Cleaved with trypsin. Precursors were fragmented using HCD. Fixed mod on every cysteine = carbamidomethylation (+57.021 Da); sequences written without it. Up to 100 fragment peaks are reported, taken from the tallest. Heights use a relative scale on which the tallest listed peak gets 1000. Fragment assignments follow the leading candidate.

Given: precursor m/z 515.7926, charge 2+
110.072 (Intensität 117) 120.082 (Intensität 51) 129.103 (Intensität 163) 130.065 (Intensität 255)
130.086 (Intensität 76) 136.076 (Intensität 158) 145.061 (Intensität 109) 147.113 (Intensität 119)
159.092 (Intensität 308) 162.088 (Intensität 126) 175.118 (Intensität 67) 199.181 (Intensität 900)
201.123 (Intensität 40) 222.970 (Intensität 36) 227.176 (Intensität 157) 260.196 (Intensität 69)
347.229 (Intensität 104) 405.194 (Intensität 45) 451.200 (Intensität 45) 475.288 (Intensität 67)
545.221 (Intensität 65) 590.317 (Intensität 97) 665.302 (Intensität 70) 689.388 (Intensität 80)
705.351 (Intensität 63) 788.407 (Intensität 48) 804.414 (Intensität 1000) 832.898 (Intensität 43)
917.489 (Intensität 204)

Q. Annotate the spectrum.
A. 129.103 y1-H2O, 130.086 y1-NH3, 147.113 y1, 199.181 a2, 201.123 internal SL, 227.176 b2, 260.196 y2, 347.229 y3, 475.288 y4, 590.317 y5, 689.388 y6, 804.414 y7, 917.489 y8

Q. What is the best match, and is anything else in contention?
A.
- IIDVDQSLK, high, 99%

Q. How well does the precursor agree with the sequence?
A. Since the calculated m/z is 515.7926, the error works out to 0.0 ppm.

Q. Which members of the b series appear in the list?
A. b2.